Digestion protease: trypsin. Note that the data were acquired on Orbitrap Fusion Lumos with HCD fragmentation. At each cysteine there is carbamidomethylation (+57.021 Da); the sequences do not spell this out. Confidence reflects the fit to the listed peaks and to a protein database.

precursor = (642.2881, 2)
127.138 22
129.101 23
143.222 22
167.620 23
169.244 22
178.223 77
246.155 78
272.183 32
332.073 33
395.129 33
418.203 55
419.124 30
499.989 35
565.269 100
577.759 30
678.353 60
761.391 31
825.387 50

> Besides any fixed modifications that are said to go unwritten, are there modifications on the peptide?
Yes; oxidation on M5.

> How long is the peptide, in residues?
Peptide length = 11 residues.

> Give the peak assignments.
y2+ 246.155
y4+ 418.203
y5+ 565.269
y6+ 678.353
y7+ 825.387
y7-CH4SO+ 761.391

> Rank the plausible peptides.
DNTQM[+15.9949]LFGDAR
ID confidence: 99%
Next best: -

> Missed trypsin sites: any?
No.

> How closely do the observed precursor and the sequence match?
Computed m/z 642.2879, giving +0.3 ppm error.

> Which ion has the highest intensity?
That peak, m/z 565.269, is y5+: the last 5 residues (FGDAR), charge 1+.

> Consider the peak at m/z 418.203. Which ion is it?
The ion y4+ gives the peak at m/z 418.203; it corresponds to the last 4 residues (GDAR), charge 1+.